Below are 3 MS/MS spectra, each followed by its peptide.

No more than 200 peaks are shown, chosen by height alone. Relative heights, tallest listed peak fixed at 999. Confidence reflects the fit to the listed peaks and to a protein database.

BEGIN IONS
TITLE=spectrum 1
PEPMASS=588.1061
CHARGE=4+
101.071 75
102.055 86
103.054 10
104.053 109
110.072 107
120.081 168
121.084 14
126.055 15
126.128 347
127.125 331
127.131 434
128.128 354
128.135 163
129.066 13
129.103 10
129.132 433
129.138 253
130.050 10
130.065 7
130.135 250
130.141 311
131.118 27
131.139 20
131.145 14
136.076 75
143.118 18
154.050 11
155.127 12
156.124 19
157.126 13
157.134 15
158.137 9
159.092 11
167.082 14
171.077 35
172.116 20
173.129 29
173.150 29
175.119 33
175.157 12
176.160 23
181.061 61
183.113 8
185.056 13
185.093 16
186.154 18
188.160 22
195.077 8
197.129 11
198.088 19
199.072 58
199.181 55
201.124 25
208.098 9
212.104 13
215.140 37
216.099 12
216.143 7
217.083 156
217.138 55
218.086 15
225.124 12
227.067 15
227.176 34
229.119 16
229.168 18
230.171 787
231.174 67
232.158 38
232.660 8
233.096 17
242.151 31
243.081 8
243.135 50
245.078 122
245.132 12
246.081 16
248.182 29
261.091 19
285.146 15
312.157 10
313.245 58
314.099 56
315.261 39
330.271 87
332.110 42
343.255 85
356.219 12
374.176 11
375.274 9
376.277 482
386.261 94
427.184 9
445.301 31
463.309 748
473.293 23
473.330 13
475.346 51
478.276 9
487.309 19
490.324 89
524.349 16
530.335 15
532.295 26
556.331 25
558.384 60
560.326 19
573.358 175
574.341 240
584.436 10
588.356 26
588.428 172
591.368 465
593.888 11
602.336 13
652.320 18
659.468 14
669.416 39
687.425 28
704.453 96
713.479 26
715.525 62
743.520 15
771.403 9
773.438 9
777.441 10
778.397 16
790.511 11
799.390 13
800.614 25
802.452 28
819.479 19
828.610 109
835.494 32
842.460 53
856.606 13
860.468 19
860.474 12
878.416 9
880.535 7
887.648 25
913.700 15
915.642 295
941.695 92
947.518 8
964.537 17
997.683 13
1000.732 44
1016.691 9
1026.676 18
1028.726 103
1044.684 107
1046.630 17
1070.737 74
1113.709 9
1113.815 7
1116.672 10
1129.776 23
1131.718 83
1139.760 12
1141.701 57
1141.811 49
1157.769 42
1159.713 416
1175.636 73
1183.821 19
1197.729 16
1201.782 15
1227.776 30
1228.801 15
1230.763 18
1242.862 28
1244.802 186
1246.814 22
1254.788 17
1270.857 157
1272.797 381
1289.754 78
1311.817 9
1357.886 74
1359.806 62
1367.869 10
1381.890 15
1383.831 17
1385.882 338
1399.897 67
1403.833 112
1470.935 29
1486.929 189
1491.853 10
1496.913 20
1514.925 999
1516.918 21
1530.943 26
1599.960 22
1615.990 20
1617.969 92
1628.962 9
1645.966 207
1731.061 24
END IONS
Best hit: DESIK[TMT6plex]K[TMT6plex]LLEMLQSK[TMT6plex] - near certain, 99%
Modifications: a TMT 6/10/11-plex tag on K5, a TMT 6/10/11-plex tag on K6 and a TMT 6/10/11-plex tag on K14; Formula: C96[13C]12H188N21[15N]3O30S; Mass error: -0.2 ppm; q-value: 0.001
Fragment matches: 376.277 y(1) +K[TMT6plex], 463.309 y(2) +S, 232.158 y(2)^2+, 591.368 y(3) +Q, 704.453 y(4) +L, 835.494 y(5) +M, 964.537 y(6) +E, 245.078 b(2) +DE, 332.110 b(3) +S, 802.452 b(5) +IK[TMT6plex], 1159.713 b(6) +K[TMT6plex], 1272.797 b(7) +L, 1385.882 b(8) +L, 1514.925 b(9) +E, 1645.966 b(10) +M, 445.301 y(2)-H2O, 573.358 y(3)-H2O, 574.341 y(3)-NH3, 687.425 y(4)-NH3, 947.518 y(6)-NH3, 1530.943 y(9)-NH3, 227.067 b(2)-H2O, 314.099 b(3)-H2O, 427.184 b(4)-H2O, 1141.701 b(6)-H2O, 1254.788 b(7)-H2O, 1367.869 b(8)-H2O, 1496.913 b(9)-H2O, 217.083 a(2), 1131.718 a(6), 1244.802 a(7), 1357.886 a(8), 1486.929 a(9), 1617.969 a(10), 173.129 int. SI-CO, 183.113 int. SI-H2O, 198.088 int. QS-H2O, 199.181 int. LL-CO, 201.124 int. SI, 215.140 int. LE-CO, 216.099 int. QS, 217.138 int. ML-CO, 225.124 int. LE-H2O, 227.176 int. LL, 233.096 int. EM-CO, 242.151 int. LQ, 243.081 int. EM-H2O, 243.135 int. LE, 245.132 int. ML, 261.091 int. EM, 356.219 int. LLE, 374.176 int. LEM, 558.384 int. SIK[TMT6plex], 584.436 int. K[TMT6plex]LL, 713.479 int. K[TMT6plex]LLE, 715.525 int. K[TMT6plex]K[TMT6plex], 828.610 int. IK[TMT6plex]K[TMT6plex], 915.642 int. SIK[TMT6plex]K[TMT6plex], 941.695 int. IK[TMT6plex]K[TMT6plex]L, 101.071 immonium Q, 102.055 immonium E, 104.053 immonium M, 230.171 tag ion, 126.128 tag reporter, 127.125 tag reporter, 127.131 tag reporter, 128.128 tag reporter, 128.135 tag reporter, 129.132 tag reporter, 129.138 tag reporter, 130.135 tag reporter, 130.141 tag reporter, 131.139 tag reporter, 131.145 tag reporter, 216.143 int. LE-CO isotope, 218.086 a(2) isotope, 231.174 tag ion isotope, 232.660 y(2)^2+ isotope, 246.081 b(2) isotope

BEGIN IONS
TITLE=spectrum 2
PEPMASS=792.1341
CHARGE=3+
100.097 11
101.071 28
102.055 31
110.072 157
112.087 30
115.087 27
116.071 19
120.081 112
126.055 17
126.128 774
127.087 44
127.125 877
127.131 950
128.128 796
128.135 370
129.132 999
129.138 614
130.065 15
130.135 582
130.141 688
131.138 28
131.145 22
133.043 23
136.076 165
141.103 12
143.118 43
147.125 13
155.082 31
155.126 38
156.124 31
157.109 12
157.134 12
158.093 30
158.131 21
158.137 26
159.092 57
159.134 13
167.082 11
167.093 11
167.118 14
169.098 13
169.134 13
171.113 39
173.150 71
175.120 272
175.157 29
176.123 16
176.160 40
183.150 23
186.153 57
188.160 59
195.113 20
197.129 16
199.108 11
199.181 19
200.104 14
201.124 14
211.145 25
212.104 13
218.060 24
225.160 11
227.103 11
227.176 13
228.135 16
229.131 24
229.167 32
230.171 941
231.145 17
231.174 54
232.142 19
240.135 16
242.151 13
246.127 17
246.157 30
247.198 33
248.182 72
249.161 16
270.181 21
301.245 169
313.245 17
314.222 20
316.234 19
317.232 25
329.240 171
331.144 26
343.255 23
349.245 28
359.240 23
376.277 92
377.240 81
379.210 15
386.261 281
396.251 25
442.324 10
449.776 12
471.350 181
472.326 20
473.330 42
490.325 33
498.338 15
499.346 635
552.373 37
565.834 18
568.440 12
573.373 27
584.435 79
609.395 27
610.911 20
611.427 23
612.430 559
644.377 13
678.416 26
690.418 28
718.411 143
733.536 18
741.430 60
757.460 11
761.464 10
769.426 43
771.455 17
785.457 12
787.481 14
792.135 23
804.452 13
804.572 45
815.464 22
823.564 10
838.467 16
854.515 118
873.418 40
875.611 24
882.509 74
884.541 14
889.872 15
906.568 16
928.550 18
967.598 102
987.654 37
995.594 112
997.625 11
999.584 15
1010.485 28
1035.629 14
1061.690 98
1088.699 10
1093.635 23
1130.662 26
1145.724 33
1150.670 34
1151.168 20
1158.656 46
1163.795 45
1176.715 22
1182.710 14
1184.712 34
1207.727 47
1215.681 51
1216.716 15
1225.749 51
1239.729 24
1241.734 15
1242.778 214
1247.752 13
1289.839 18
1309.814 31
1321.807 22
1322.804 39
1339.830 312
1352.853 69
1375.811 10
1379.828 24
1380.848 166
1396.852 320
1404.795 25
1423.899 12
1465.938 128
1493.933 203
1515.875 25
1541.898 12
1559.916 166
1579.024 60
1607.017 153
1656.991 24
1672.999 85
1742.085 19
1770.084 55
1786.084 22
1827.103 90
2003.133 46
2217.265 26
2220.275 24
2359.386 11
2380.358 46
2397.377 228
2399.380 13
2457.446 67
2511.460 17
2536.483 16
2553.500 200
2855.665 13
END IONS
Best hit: [TMT6plex]-FINNPLAQADWAAK[TMT6plex]K[TMT6plex] - very likely, 90%
Modifications: a TMT 6/10/11-plex tag on the N-terminus, a TMT 6/10/11-plex tag on K14 and a TMT 6/10/11-plex tag on K15; Formula: C102[13C]12H179N24[15N]3O27; Mass error: +1.2 ppm; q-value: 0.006; Taxon: Homo sapiens
Fragment matches: 376.277 y(1) +K[TMT6plex], 733.536 y(2) +K[TMT6plex], 804.572 y(3) +A, 875.611 y(4) +A, 1061.690 y(5) +W, 1176.715 y(6) +D, 1247.752 y(7) +A, 1375.811 y(8) +Q, 1656.991 y(11) +PLA, 377.240 b(1) +[TMT6plex]-F, 490.325 b(2) +I, 718.411 b(4) +NN, 815.464 b(5) +P, 928.550 b(6) +L, 999.584 b(7) +A, 349.245 a(1), 690.418 a(4), 792.135 parent^3+, 101.071 immonium Q, 120.081 immonium F, 159.092 immonium W, 230.171 tag ion, 126.128 tag reporter, 127.125 tag reporter, 127.131 tag reporter, 128.128 tag reporter, 128.135 tag reporter, 129.132 tag reporter, 129.138 tag reporter, 130.135 tag reporter, 130.141 tag reporter, 131.138 tag reporter, 131.145 tag reporter, 231.174 tag ion isotope

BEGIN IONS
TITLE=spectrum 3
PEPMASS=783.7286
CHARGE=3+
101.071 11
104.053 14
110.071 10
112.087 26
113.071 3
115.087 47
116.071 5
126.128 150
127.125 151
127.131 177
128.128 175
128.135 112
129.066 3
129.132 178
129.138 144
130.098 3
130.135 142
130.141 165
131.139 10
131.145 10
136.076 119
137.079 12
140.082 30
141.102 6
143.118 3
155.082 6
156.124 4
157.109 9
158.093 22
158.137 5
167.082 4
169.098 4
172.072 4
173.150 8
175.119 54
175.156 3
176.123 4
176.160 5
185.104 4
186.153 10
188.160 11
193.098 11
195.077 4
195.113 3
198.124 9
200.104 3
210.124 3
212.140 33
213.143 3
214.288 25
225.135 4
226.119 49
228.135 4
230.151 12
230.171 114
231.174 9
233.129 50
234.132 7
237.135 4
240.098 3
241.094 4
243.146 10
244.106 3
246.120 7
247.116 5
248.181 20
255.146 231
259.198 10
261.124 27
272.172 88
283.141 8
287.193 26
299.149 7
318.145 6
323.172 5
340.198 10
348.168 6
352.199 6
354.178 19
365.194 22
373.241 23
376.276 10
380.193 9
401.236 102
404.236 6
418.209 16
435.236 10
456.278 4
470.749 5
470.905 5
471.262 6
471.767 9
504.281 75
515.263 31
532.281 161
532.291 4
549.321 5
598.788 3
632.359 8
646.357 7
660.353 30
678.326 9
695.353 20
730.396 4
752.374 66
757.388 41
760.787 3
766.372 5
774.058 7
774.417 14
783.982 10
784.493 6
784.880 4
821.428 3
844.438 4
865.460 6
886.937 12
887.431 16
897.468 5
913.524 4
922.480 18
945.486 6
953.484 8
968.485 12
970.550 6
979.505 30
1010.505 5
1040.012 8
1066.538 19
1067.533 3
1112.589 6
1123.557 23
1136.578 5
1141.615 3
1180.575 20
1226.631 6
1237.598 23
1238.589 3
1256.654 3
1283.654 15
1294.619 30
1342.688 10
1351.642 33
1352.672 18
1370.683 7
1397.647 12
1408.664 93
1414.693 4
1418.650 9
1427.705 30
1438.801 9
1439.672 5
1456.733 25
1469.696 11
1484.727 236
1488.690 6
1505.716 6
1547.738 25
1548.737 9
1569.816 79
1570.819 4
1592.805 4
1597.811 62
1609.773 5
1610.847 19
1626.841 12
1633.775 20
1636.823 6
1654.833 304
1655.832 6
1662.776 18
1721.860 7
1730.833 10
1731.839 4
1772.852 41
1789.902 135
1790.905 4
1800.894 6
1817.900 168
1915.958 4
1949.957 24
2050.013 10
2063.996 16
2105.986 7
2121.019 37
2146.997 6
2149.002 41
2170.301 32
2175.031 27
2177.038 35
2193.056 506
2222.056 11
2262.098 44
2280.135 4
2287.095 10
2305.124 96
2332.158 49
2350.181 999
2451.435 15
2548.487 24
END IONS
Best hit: [TMT6plex]-GNMPQR[Dimethyl]GGGGGGSGGIGYPYPR - very likely, 85% or something else - long shot, 15%
Modifications: a TMT 6/10/11-plex tag on the N-terminus and dimethylation on R6; Formula: C98[13C]4H158N31[15N]O30S; Mass error: -0.3 ppm; Taxon: Homo sapiens
Fragment matches: 175.119 y(1) +R, 272.172 y(2) +P, 435.236 y(3) +Y, 532.291 y(4) +P, 695.353 y(5) +Y, 752.374 y(6) +G, 865.460 y(7) +I, 922.480 y(8) +G, 979.505 y(9) +G, 1066.538 y(10) +S, 1123.557 y(11) +G, 1180.575 y(12) +G, 1237.598 y(13) +G, 1294.619 y(14) +G, 1351.642 y(15) +G, 1408.664 y(16) +G, 1592.805 y(17) +R[Dimethyl], 287.193 b(1) +[TMT6plex]-G, 401.236 b(2) +N, 532.281 b(3) +M, 757.388 b(5) +PQ, 471.262 b(6)^2+ +R[Dimethyl], 1112.589 b(9) +GGG, 1226.631 b(11) +GG, 1283.654 b(12) +G, 1370.683 b(13) +S, 1427.705 b(14) +G, 1484.727 b(15) +G, 1597.811 b(16) +I, 1654.833 b(17) +G, 1817.900 b(18) +Y, 157.109 y(1)-H2O, 158.093 y(1)-NH3, 255.146 y(2)-NH3, 418.209 y(3)-NH3, 515.263 y(4)-NH3, 678.326 y(5)-NH3, 1352.672 b(13)-H2O, 1636.823 b(17)-H2O, 259.198 a(1), 373.241 a(2), 504.281 a(3), 1342.688 a(13), 1456.733 a(15), 1569.816 a(16), 1626.841 a(17), 1789.902 a(18), 172.072 int. GGG, 198.124 int. PQ-CO, 226.119 int. PQ, 228.135 int. GGI, 233.129 int. YP-CO, 261.124 int. YP, 318.145 int. GYP, 101.071 immonium Q, 104.053 immonium M, 112.087 immonium R-NH3, 136.076 immonium Y, 230.171 tag ion, 126.128 tag reporter, 127.125 tag reporter, 127.131 tag reporter, 128.128 tag reporter, 128.135 tag reporter, 129.132 tag reporter, 129.138 tag reporter, 130.135 tag reporter, 130.141 tag reporter, 131.139 tag reporter, 131.145 tag reporter, 137.079 immonium Y isotope, 176.123 y(1) isotope, 231.174 tag ion isotope, 234.132 int. YP-CO isotope, 1067.533 y(10) isotope, 1570.819 a(16) isotope, 1655.832 b(17) isotope, 1790.905 a(18) isotope

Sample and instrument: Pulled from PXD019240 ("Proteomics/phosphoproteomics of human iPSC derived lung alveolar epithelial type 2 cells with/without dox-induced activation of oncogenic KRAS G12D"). The sample was taken from Homo sapiens. Enzyme: trypsin. Spectrometer: Q Exactive HF-X. Fragment peaks have been charge-reduced to 1+ wherever their charge could be determined.